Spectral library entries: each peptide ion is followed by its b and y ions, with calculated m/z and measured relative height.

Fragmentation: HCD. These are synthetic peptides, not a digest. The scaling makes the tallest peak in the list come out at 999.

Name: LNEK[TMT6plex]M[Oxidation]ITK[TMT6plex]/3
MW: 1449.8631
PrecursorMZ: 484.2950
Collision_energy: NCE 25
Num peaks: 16
228.1343 140 b(2)+
357.1768 60 b(3)+
357.7210 150 b(4)++
369.2251 80 y(4)++
376.2757 240 y(1)+
431.2387 290 b(5)++
477.3234 999 y(2)+
487.7808 120 b(6)++
538.3046 40 b(7)++
547.8540 260 y(5)++
590.4075 270 y(3)+
612.3753 280 y(6)++
669.3968 80 y(7)++
714.4348 90 b(4)+
737.4429 130 y(4)+
861.4702 30 b(5)+

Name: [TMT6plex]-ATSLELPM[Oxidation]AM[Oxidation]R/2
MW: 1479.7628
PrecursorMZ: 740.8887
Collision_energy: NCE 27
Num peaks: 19
175.1190 390 y(1)+
301.2073 589 b(1)+
322.1544 20 y(2)+
393.1915 40 y(3)+
402.2550 300 b(2)+
489.2870 200 b(3)+
602.3711 220 b(4)+
637.2796 160 y(5)+
731.4137 999 b(5)+
750.3637 240 y(6)+
844.4977 749 b(6)+
879.4063 50 y(7)+
941.5505 20 b(7)+
992.4904 40 y(8)+
1079.5223 50 y(9)+
1088.5859 50 b(8)+
1159.6230 30 b(9)+
1180.5701 80 y(10)+
1306.6584 20 b(10)+

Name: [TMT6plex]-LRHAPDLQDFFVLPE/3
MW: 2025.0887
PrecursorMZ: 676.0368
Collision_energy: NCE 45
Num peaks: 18
148.0604 30 y(1)+
245.1132 689 y(2)+
318.7108 10 b(3)++
343.2543 20 b(1)+
354.2293 40 b(4)++
358.1973 20 y(3)+
402.7557 20 b(5)++
460.2692 599 b(6)++
499.3554 50 b(2)+
516.8112 90 b(7)++
580.8405 170 b(8)++
636.4143 30 b(3)+
638.3540 999 b(9)++
707.4514 50 b(4)+
711.8882 60 b(10)++
919.5311 90 b(6)+
1032.6152 20 b(7)+
1275.7007 60 b(9)+